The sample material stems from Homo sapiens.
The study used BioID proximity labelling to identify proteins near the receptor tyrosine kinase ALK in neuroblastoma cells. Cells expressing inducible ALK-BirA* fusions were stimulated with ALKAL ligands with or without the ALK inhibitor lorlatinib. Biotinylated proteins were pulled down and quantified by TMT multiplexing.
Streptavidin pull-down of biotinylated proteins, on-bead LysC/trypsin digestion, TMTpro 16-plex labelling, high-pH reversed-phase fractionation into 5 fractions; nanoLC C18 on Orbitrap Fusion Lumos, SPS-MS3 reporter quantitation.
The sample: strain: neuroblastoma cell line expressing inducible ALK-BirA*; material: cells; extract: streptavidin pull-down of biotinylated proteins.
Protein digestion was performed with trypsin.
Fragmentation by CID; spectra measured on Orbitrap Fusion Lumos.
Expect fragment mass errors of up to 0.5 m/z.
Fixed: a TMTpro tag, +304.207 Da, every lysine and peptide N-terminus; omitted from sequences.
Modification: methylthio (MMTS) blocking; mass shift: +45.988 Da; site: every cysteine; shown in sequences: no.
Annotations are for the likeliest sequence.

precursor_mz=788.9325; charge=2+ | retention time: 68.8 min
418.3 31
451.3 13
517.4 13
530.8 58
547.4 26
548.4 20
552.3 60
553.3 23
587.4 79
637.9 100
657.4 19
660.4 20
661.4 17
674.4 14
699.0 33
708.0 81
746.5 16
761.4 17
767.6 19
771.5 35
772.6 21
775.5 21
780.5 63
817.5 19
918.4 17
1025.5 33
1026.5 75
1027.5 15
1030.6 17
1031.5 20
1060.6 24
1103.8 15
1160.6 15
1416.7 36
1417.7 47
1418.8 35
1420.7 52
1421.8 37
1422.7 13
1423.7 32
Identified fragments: 451.3 y1 +K | 552.3 y2 +T | 1030.6 y6 | 418.3 b1 +L | 547.4 b2 +E | 660.4 b3 +L | 761.4 b4 +T | 1025.5 b6 +CD | 553.3 y2 M+1
Call: LELTCDTK (prob. 98%)
Mods: only the fixed ones
Formula: C55[13C]14H119N11[15N]4O21S2
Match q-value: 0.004
Source protein: Tyrosine-protein phosphatase non-receptor type 13 (PTPN13, Q12923)
Protein positions: 584-591
Residues whose order the peaks leave open: C5-D6